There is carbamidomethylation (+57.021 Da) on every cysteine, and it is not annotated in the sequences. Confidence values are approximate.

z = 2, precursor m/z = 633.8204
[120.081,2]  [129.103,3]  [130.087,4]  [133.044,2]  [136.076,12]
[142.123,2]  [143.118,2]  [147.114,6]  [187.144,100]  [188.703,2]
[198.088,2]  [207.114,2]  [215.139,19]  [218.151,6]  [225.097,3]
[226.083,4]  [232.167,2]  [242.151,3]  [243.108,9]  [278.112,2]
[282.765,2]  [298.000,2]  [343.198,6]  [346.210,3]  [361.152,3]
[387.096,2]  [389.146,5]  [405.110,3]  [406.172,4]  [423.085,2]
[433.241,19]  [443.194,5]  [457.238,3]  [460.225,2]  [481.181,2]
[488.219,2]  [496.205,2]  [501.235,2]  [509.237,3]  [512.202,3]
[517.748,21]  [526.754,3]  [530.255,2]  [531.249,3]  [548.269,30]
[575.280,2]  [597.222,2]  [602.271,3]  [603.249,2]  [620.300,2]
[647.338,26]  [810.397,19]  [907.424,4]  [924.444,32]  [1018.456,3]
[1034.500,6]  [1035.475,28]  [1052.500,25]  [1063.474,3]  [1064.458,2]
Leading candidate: TIQNYVDSQAK 99%
Molecular formula: C54H87N15O20 | Error: +0.8 ppm | Cleavages seen: 9 of 10 | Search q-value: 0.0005 | From protein: glucan 1,4-alpha-glucosidase (AO090003000321, Q2ULP9) | Location: 104-114 | Species: Aspergillus oryzae | Residues the ladder does not order: T1-I2
Fragment annotation:
129.103 y1-18
130.087 y1-17
136.076 Y immonium
147.114 y1
187.144 a2
215.139 b2
218.151 y2
242.151 int. IQ
243.108 int. QN
278.112 int. NY
343.198 b3
346.210 y3
406.172 int. QNY
433.241 y4
457.238 b4
517.748 y9-18^2+
526.754 y9^2+
530.255 y5-18
531.249 y5-17
548.269 y5
620.300 b5
647.338 y6
810.397 y7
907.424 y8-17
924.444 y8
1034.500 y9-18
1035.475 y9-17
1052.500 y9

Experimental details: The study's record names Lathyrus oleraceus and Aspergillus oryzae RIB40. Digestion of the proteins employed trypsin. The instrument in this experiment was Orbitrap Exploris 480.